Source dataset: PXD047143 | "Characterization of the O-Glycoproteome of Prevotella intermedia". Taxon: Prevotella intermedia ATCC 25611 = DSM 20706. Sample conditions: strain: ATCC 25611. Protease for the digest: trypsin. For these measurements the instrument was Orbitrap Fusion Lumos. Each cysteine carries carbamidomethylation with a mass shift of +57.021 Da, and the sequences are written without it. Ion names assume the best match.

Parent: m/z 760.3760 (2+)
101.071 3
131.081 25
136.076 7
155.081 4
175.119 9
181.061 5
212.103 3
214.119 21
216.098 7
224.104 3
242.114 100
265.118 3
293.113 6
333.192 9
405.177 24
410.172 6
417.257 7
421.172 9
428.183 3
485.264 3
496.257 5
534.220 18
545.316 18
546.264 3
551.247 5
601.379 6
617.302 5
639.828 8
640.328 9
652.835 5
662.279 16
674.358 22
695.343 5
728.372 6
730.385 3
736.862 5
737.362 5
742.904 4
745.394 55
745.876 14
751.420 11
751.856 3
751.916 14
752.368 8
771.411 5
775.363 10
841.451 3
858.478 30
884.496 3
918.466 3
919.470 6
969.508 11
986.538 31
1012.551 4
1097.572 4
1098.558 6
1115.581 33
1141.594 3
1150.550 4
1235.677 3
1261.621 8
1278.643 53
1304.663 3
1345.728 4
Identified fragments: 417.257: y3 +NRK; 545.316: y4 +Q; 674.358: y5 +E; 745.394: y6 +A; 858.478: y7 +L; 986.538: y8 +Q; 1115.581: y9 +E; 1278.643: y10 +Y; 639.828: y10++; 242.114: b2 +[Delta:H(2)C(2)]-SQ; 405.177: b3 +Y; 534.220: b4 +E; 662.279: b5 +Q; 775.363: b6 +L; 728.372: y6-NH3; 841.451: y7-NH3; 969.508: y8-NH3; 485.264: y8-NH3++; 1097.572: y9-H2O; 1098.558: y9-NH3; 1261.621: y10-NH3; 695.343: y11-NH3++; 224.104: b2-H2O; 214.119: a2; 265.118: int(YE-CO); 293.113: int(YE); 421.172: int(QYE); 101.071: imm(Q); 136.076: imm(Y); 640.328: y10++ isotope
Top hit: [Delta:H(2)C(2)]-SQYEQLAEQNRK [0.90]
Backbone bonds with an ion: 8 of 11
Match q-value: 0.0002
Source protein: Keratin, type I cytoskeletal 10 (KRT10, P13645)
Residues: 323-334
Organism: Homo sapiens